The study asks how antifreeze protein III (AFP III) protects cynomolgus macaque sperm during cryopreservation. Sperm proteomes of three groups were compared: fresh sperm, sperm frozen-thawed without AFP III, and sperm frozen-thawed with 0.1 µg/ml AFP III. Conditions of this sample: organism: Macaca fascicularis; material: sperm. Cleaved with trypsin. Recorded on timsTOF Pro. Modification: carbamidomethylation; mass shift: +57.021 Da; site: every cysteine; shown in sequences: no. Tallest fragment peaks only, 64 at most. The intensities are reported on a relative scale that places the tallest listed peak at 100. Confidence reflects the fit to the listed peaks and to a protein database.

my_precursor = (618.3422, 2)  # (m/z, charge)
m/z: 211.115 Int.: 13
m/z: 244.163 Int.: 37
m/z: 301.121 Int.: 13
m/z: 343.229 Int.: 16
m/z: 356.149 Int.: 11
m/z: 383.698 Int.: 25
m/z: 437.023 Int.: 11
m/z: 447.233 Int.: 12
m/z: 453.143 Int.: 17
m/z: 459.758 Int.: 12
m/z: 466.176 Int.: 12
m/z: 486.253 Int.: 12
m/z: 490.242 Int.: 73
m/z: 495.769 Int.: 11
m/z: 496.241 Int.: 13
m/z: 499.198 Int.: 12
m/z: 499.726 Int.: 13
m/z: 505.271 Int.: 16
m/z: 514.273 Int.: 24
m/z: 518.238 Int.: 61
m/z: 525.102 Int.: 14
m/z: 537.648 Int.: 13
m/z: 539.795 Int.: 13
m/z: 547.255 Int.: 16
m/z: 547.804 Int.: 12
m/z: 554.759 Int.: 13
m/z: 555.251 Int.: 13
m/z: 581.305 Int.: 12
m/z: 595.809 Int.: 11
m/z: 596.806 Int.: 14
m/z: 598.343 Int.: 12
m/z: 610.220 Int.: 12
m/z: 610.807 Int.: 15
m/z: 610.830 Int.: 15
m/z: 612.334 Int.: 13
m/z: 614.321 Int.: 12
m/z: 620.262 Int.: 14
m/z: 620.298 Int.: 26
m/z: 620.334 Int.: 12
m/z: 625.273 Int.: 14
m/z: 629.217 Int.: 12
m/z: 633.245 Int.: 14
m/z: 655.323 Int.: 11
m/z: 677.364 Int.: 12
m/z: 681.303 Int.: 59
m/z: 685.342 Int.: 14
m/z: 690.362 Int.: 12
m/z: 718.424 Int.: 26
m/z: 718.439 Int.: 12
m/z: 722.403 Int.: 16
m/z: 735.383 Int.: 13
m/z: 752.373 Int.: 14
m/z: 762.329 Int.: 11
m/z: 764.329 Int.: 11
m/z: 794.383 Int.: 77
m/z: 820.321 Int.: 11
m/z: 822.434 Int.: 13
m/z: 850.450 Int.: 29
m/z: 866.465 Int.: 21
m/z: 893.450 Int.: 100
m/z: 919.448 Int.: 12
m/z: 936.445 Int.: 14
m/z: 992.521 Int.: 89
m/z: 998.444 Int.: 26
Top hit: AATHHYLVVPK (very high, 98%)
Elemental formula: C58H90N16O14
Calculated monoisotopic mass: 1234.6822 Da
Mass error: -10.0 ppm
Intensity explained: 41%
Bond coverage: 5 of 10
Neutral mass: 1234.670 Da
Order taken from the database: A1-H5, P10-K11
Peaks accounted for: 244.163 -> y2; 343.229 -> y3; 718.439 -> y6; 518.238 -> b5; 681.303 -> b6; 794.383 -> b7; 893.450 -> b8; 447.233 -> b8++; 992.521 -> b9; 490.242 -> a5